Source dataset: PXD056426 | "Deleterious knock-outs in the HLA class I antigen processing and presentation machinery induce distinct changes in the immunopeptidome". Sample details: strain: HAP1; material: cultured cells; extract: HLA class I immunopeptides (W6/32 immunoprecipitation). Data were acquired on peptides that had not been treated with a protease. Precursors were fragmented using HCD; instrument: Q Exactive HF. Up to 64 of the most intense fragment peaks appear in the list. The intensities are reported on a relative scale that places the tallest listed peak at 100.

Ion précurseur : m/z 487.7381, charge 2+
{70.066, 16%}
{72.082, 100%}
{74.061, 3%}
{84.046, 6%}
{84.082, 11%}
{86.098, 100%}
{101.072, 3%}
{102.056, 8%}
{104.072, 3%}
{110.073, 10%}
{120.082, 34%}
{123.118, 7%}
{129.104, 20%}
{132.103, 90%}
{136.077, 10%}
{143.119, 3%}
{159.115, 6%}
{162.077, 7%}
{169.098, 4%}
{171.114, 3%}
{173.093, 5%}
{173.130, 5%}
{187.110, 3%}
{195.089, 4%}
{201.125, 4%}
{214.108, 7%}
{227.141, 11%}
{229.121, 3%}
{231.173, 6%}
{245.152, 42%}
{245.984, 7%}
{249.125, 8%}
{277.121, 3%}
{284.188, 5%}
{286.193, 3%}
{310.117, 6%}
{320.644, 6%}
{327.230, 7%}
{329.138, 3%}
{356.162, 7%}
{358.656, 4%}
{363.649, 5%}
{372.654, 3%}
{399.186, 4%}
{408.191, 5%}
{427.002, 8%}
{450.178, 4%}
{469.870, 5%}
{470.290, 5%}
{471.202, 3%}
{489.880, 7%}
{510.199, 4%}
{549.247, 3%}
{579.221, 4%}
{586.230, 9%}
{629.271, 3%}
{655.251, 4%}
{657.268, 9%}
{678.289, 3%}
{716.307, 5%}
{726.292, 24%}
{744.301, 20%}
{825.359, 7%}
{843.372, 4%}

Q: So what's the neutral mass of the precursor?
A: M = (m/z − 1.00728) × 2 = 973.462 Da.

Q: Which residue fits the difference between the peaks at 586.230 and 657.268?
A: Taking the difference yields 71.038, in agreement with alanine (A), residue mass 71.037.

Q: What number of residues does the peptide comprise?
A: A total of 9 residues.

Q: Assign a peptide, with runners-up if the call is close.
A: FEGHDASVL [very strong, 99%]

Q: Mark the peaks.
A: 132.103 = y1 | 231.173 = y2 | 277.121 = b2 | 471.202 = b4 | 586.230 = b5 | 657.268 = b6 | 329.138 = b6 2+ | 744.301 = b7 | 372.654 = b7 2+ | 843.372 = b8 | 726.292 = b7-H2O | 363.649 = b7-H2O 2+ | 825.359 = b8-H2O | 249.125 = a2 | 629.271 = a6 | 716.307 = a7 | 159.115 = int SV-CO | 169.098 = int SV-H2O | 187.110 = int SV | 195.089 = int GH | 310.117 = int GHD | 72.082 = Imm-V | 84.046 = Imm-E-H2O | 86.098 = Imm-L/I | 102.056 = Imm-E | 110.073 = Imm-H | 120.082 = Imm-F

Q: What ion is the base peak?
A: Assignment for m/z 86.098: Imm-L/I, i.e. the immonium ion of leucine or isoleucine.